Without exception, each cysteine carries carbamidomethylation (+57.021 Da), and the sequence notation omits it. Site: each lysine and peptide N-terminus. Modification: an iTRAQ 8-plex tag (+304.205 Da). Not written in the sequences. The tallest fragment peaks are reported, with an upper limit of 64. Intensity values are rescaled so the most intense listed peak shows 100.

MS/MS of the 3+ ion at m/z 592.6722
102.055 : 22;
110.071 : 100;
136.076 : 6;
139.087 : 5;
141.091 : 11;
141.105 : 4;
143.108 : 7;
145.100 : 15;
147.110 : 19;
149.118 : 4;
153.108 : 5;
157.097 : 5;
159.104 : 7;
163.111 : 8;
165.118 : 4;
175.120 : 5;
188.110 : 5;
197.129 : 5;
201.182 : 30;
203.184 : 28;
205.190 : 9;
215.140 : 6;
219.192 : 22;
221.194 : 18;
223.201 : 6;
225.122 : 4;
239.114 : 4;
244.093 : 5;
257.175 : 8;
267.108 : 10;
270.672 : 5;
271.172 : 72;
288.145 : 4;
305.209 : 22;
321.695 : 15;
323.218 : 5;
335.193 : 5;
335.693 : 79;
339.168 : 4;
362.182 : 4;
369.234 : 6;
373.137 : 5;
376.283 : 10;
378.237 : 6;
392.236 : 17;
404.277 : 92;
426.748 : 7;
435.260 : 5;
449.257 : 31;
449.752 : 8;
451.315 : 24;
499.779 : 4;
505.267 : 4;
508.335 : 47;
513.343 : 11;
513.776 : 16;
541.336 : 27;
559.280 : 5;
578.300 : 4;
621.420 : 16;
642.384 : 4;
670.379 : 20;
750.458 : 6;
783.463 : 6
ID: VHELNEEIGK
Chance of being right: 99%
Other candidates: n/a
Error: -5.1 ppm
Bonds covered: 9 of 9
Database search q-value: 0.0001
Order taken from the database: none
Annotation:
immonium H: 110.071
b1: 404.277
b3²⁺: 335.693
b2²⁺: 271.172
y2: 508.335
b5²⁺: 449.257
b2: 541.336
y1: 451.315
immonium E: 102.055
cleaved tag: 305.209
b3: 670.379
b4²⁺: 392.236
y3: 621.420
b6²⁺: 513.776
a2: 513.343
a1: 376.283
internal-HE: 267.108
b4: 783.463
y4: 750.458
internal-NE: 244.093
b6-NH3²⁺: 505.267
a3: 642.384
b7²⁺: 578.300
internal-HE-CO: 239.114

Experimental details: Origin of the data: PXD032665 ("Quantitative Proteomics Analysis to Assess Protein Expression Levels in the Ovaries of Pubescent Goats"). The sample material stems from Capra hircus. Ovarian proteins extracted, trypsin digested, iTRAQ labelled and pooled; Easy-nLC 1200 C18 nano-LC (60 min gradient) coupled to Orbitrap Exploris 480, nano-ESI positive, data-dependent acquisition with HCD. Sample conditions: strain: Anhui white goat; material: ovary; itraq mix: prepubertal and pubertal ovaries. Protein cleavage by trypsin.